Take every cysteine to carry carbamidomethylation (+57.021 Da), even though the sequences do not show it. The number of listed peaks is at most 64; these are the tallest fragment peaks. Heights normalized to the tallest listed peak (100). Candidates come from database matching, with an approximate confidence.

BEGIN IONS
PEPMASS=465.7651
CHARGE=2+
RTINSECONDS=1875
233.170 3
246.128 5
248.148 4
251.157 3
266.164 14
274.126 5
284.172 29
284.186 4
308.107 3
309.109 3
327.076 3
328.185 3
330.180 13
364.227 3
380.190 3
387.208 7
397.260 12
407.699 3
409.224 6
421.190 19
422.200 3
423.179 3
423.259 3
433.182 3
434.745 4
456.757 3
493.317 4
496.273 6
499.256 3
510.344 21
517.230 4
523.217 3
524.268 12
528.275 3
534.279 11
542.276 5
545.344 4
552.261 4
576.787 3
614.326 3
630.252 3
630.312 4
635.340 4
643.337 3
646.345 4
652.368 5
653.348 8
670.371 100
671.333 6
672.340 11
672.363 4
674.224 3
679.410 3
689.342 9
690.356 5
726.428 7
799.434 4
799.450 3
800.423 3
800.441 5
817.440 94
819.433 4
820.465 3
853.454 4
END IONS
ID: IFCLIHK
Reliability: confident
Explained intensity: 60%
Cleavages seen: 5 of 6
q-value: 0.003
Residues the ladder does not order: H6-K7
Fragment assignments:
284.172 y2
308.107 internal FC
387.208 internal CLI
397.260 y3
409.224 y6++
421.190 b3
456.757 p-H2O++
493.317 y4-NH3
510.344 y4
524.268 internal CLIH
534.279 b4
653.348 y5-NH3
670.371 y5
817.440 y6

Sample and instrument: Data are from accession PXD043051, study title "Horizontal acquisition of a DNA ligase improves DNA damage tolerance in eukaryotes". Organism of origin: Adineta vaga. Experimental condition: material: whole animal soluble protein extract. Enzyme used for proteolysis: trypsin. Instrument | timsTOF Pro.